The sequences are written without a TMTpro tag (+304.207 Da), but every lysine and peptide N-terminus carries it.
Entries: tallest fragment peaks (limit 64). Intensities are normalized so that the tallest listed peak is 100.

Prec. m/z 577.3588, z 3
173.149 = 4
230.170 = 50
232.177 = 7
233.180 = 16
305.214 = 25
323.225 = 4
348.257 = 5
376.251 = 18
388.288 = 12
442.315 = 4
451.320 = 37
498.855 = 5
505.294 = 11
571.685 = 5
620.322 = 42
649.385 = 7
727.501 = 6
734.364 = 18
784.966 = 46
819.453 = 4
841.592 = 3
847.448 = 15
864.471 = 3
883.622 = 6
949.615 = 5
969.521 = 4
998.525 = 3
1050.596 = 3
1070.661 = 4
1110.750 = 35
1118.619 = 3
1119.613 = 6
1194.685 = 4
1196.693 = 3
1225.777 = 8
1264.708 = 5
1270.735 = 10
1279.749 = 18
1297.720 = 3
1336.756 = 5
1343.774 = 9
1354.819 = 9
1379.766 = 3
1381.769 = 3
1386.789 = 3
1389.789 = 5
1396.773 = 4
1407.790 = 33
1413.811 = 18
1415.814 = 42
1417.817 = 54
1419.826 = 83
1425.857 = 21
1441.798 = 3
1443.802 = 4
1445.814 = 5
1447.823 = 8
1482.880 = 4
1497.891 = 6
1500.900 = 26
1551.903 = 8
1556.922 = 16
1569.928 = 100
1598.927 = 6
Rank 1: AEDNLKK, probability 99%
Theoretical neutral mass: 1729.0556 Da | Mass error: -0.6 ppm | Bond coverage: 6 of 6 | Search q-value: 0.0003 | Protein: Ryanodine receptor 1 (Ryr1, E9PZQ0) | Protein positions: 947-953 | Taxon: Mus musculus | Precursor neutral mass: 1729.055 Da
Interpreted peaks:
173.149 = 4 unknown
230.170 = 50 unknown
232.177 = 7 unknown
233.180 = 16 unknown
305.214 = 25 cleaved tag
323.225 = 4 unknown
348.257 = 5 a1
376.251 = 18 b1
388.288 = 12 unknown
442.315 = 4 y2^2
451.320 = 37 y1
498.855 = 5 y3^2
505.294 = 11 b2
571.685 = 5 precursor-17^3
620.322 = 42 b3
649.385 = 7 unknown
727.501 = 6 unknown
734.364 = 18 b4
784.966 = 46 unknown
819.453 = 4 a5
841.592 = 3 unknown
847.448 = 15 b5
864.471 = 3 unknown
883.622 = 6 y2
949.615 = 5 unknown
969.521 = 4 unknown
998.525 = 3 unknown
1050.596 = 3 unknown
1070.661 = 4 unknown
1110.750 = 35 y4
1118.619 = 3 unknown
1119.613 = 6 unknown
1194.685 = 4 unknown
1196.693 = 3 unknown
1225.777 = 8 y5
1264.708 = 5 unknown
1270.735 = 10 unknown
1279.749 = 18 b6
1297.720 = 3 unknown
1336.756 = 5 unknown
1343.774 = 9 unknown
1354.819 = 9 y6
1379.766 = 3 unknown
1381.769 = 3 unknown
1386.789 = 3 unknown
1389.789 = 5 unknown
1396.773 = 4 unknown
1407.790 = 33 unknown
1413.811 = 18 unknown
1415.814 = 42 unknown
1417.817 = 54 unknown
1419.826 = 83 unknown
1425.857 = 21 unknown
1441.798 = 3 unknown
1443.802 = 4 unknown
1445.814 = 5 unknown
1447.823 = 8 unknown
1482.880 = 4 unknown
1497.891 = 6 unknown
1500.900 = 26 unknown
1551.903 = 8 unknown
1556.922 = 16 unknown
1569.928 = 100 unknown
1598.927 = 6 unknown

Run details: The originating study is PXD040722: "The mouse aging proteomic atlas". Taxonomy: Mus musculus. Digestion enzyme: trypsin. Measured on Orbitrap Fusion Lumos.